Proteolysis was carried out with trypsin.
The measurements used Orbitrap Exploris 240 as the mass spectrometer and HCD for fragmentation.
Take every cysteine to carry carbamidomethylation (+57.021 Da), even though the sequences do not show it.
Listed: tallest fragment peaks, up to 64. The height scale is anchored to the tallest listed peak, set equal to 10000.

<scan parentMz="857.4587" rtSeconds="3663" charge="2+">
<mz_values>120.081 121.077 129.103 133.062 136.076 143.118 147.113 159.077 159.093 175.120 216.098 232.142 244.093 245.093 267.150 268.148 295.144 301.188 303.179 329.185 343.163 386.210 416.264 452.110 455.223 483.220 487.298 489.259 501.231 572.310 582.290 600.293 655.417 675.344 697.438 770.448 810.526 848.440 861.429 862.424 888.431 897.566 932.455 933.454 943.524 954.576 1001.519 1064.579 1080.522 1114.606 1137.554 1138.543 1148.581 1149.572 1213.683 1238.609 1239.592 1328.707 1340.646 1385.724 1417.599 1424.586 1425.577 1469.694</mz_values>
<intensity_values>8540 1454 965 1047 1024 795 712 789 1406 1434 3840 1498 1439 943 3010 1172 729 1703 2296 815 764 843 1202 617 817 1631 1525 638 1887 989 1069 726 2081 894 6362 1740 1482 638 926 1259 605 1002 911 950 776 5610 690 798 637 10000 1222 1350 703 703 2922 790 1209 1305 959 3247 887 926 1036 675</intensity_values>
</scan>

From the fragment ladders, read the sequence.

The neutral mass of the precursor (m/z 857.4587, 2+) is 1712.903 Da.

Beginning at water plus a proton (19.018), read the y ions from the C-terminus:
y1 175.120: +156.102 = R
y2 232.142: +57.022 = G
y3 303.179: +71.037 = A
y4 416.264: +113.085 = L/I
y5 487.298: +71.034 = A
y7 697.438: +210.140 = maybe L/I + P; order not shown
y8 810.526: +113.088 = L/I
y9 897.566: +87.040 = S
y10 954.576: +57.010 = G
y11 1114.606: +160.030 = C(+57.02)
y12 1213.683: +99.077 = V
y13 1328.707: +115.024 = D
y14 1385.724: +57.017 = G
Going from the last y ion to the whole peptide (MH+): 328.19 = a gap, left open

The b series goes from the N-terminus, and its starting value is a proton (1.007):
b2 159.077: +158.070 = maybe A + S, or G + T; order not shown
b3 216.098: +57.021 = G
b4 329.185: +113.087 = L/I
b5 386.210: +57.025 = G
b6 501.231: +115.021 = D
b7 600.293: +99.062 = V

The steps fix [gap 158.070]GLGDVCGSL[gap 210.140]ALAGR, where a mass stands for residues that they leave open. Read L as L or I.

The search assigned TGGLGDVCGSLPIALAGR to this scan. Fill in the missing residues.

Gap 158.070 -> TG (158.069)
Gap 210.140 -> PI (210.137)
Whole peptide: calculated 1712.888 Da, measured 1712.903.

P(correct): 99%
Peak labels: 175.120 [y1], 232.142 [y2], 303.179 [y3], 416.264 [y4], 487.298 [y5], 697.438 [y7], 810.526 [y8], 897.566 [y9], 954.576 [y10], 1114.606 [y11], 1213.683 [y12], 1328.707 [y13], 1385.724 [y14], 159.077 [b2], 216.098 [b3], 329.185 [b4], 386.210 [b5], 501.231 [b6], 600.293 [b7], 483.220 [b6-18], 582.290 [b7-18], 301.188 [a4], 848.440 [precursor-18^2+], 343.163 [int. GLGD]